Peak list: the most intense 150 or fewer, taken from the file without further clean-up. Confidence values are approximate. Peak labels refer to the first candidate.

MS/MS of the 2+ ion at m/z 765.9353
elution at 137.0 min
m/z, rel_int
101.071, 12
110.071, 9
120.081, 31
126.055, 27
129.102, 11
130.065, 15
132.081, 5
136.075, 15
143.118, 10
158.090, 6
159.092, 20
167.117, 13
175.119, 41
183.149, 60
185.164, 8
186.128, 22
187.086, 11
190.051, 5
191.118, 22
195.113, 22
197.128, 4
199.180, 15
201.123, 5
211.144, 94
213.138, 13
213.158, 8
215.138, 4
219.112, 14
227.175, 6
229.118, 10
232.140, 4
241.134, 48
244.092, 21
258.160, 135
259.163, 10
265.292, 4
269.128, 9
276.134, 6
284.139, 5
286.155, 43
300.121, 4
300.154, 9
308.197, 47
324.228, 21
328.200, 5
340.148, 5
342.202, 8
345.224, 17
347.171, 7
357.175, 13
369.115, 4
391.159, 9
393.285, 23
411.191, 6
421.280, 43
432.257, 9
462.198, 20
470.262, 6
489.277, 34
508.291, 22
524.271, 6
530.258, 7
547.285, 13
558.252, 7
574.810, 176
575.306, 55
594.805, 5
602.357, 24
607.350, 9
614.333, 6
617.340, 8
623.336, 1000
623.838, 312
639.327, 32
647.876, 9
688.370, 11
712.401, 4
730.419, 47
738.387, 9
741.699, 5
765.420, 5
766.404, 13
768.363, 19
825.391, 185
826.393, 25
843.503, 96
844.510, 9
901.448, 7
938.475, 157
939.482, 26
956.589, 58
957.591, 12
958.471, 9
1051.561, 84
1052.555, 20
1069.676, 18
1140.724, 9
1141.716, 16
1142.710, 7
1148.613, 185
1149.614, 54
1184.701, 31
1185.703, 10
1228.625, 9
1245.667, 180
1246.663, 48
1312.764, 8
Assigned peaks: 175.12 = y1, 232.14 = y2, 345.22 = y3, 432.26 = y4, 489.28 = y5, 602.36 = y6, 730.42 = y7, 843.50 = y8, 956.59 = y9, 1069.68 = y10, 1184.70 = y11, 1312.76 = y12, 219.11 = b2, 347.17 = b3, 462.20 = b4, 688.37 = b6, 158.09 = y1-NH3, 328.20 = y3-NH3, 647.88 = y12-H2O^2, 558.25 = b5-NH3, 191.12 = a2, 101.07 = imm Q, 120.08 = imm F, 844.51 = y8+i, 957.59 = y9+i, 1185.70 = y11+i
Match: AFQDLIIQIGSLGR
Assignment confidence: 0.90
Mods: none
Mass error: -0.3 ppm
Explained intensity: 13%
Cleavages seen: 12 of 13
Order taken from the database: A1-F2

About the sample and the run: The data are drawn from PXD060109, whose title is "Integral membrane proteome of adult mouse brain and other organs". The sample was sourced from Mus musculus. Sample details: genotype: wild type; material: kidney; extract: integral membrane fraction (carbonate-extracted); time: adult. Protein digestion was performed with trypsin.